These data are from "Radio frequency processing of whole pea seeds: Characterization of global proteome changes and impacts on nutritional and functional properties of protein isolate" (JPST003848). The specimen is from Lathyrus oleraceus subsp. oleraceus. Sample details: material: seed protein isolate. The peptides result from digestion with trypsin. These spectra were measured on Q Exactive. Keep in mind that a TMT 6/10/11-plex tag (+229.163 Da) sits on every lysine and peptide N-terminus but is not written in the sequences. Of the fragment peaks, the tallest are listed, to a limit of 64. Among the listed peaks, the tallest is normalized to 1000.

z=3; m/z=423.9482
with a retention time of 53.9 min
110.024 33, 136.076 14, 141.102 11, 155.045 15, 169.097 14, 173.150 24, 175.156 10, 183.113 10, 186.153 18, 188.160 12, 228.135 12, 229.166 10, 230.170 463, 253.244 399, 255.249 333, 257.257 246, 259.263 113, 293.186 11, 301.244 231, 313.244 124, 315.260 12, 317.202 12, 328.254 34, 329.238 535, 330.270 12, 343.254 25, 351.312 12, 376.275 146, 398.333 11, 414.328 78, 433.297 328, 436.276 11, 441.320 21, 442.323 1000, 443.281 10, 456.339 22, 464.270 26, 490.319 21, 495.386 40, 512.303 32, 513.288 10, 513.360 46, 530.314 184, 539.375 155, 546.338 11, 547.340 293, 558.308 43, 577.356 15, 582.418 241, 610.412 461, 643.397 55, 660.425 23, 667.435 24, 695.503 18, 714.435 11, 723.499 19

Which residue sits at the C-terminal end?
Lysine, symbol K.

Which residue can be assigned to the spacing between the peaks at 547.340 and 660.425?
Subtraction gives 113.085, which matches the residue mass of leucine or isoleucine (L/I) (113.084).

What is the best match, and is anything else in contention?
1) VLPALNGK: very high, 99%

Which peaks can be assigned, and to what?
141.102: internal PA-28
169.097: internal PA
228.135: internal LN
230.170: cleaved tag
301.244: a1
329.238: b1
376.275: y1
414.328: a2
433.297: y2
442.323: b2
530.314: y3-17
539.375: b3
547.340: y3
582.418: a4
610.412: b4
643.397: y4-17
660.425: y4
695.503: a5
714.435: y5-17
723.499: b5

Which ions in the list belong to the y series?
y1, y2, y3 and y4.

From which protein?
Glyceraldehyde-3-phosphate dehydrogenase, cytosolic (GAPC1, P34922, Pisum sativum), residues 223 to 230 (shared; other genes: 4).